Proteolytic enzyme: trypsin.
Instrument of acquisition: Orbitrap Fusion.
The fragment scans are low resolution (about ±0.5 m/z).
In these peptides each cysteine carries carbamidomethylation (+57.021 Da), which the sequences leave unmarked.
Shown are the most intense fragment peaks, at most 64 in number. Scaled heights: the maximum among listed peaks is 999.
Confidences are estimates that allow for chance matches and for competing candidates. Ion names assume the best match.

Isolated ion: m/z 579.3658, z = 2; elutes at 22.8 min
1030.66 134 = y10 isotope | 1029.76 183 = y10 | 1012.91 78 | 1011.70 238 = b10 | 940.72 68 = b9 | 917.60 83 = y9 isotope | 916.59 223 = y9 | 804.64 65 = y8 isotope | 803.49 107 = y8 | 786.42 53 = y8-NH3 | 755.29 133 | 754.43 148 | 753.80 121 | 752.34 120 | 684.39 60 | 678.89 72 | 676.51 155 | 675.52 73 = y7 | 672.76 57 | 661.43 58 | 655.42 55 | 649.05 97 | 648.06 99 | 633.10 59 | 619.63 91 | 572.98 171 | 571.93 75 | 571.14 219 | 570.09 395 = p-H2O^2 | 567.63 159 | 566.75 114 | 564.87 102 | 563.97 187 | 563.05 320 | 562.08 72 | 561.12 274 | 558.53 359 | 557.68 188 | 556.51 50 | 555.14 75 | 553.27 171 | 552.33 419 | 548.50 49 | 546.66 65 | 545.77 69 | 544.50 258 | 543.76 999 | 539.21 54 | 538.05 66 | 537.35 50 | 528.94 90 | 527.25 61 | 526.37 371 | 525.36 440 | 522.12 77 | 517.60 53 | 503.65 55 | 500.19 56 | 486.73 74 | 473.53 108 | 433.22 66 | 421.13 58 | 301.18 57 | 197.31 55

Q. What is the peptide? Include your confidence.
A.
  KLLQTVSGLAK (very high, 99%)

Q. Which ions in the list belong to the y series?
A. y7, y8, y9 and y10.

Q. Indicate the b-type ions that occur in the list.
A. b9 and b10.

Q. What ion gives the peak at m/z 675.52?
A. mz=675.52; ion=y7; description=the last 7 residues (TVSGLAK), charge 1+

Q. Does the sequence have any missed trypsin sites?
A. Missed after K1; count 1.